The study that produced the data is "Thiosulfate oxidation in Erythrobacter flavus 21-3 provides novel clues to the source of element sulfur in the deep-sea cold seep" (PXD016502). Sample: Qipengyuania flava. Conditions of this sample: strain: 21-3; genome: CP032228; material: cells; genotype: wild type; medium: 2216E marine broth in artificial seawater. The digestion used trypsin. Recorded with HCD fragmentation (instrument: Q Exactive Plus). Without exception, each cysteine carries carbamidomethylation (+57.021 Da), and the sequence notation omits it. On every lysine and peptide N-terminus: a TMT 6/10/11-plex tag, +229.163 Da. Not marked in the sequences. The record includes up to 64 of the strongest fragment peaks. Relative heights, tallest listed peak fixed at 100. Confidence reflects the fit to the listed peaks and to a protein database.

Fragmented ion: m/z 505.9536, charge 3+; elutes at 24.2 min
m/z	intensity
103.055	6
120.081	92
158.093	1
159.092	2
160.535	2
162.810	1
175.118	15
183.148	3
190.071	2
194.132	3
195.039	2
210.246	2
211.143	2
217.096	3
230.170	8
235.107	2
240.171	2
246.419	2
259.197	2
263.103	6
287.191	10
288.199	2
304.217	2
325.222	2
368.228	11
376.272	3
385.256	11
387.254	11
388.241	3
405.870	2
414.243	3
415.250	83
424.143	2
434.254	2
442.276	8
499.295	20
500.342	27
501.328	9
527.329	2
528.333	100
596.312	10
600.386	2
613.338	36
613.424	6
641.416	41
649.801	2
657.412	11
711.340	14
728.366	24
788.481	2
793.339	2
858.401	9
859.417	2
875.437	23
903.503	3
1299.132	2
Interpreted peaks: [(120.08, "imm. F"), (158.09, "y1-NH3"), (175.12, "y1"), (183.15, "internal PL-CO"), (211.14, "internal PL"), (230.17, "cleaved tag"), (235.11, "internal FD-CO"), (259.20, "a1"), (263.10, "internal FD"), (287.19, "b1"), (288.20, "y2"), (368.23, "y3-NH3"), (385.26, "y3"), (387.25, "a2"), (415.25, "b2"), (442.28, "y4"), (499.30, "y5"), (500.34, "a3"), (528.33, "b3"), (596.31, "y6-NH3"), (613.34, "y6"), (613.42, "a4"), (641.42, "b4"), (711.34, "y7-NH3"), (728.37, "y7"), (788.48, "b5"), (858.40, "y8-NH3"), (875.44, "y8"), (903.50, "b6")]
Proposed sequence: GQLLFDNGGPLR
Probability correct: 0.99
Lower-ranked matches: none
Formula: C65[13C]4H111N18[15N]O19 | Monoisotopic mass: 1514.8408 Da | Precursor mass error: -1.2 ppm | Intensity explained: 89% | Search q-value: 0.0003